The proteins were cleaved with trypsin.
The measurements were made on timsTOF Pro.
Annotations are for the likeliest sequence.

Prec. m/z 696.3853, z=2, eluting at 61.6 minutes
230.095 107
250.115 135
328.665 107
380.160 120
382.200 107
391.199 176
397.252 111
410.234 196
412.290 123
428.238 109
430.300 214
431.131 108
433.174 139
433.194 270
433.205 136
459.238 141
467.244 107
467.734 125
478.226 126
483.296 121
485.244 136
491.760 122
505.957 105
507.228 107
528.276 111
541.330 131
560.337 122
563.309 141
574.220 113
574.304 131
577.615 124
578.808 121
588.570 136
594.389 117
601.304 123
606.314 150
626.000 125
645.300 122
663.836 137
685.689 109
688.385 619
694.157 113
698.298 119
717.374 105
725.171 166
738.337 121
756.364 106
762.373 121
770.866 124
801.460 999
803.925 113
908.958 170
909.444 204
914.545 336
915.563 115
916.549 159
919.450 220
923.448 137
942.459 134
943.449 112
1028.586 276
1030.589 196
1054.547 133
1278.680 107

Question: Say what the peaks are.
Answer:
y4 430.300
y6 688.385
y7 801.460
y8 914.545
y9 1028.586
y11 1278.680
b4 478.226
y4-H2O 412.290
y5-H2O 541.330

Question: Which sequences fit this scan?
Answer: LSYNIIEEIAVK (very high)

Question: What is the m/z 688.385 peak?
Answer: At m/z 688.385 the ion is y6, which denotes the last 6 residues (EEIAVK), charge 1+.

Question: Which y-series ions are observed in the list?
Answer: y4, y6, y7, y8, y9 and y11.

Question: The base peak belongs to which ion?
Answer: At m/z 801.460 the ion is y7, which denotes the last 7 residues (IEEIAVK), charge 1+.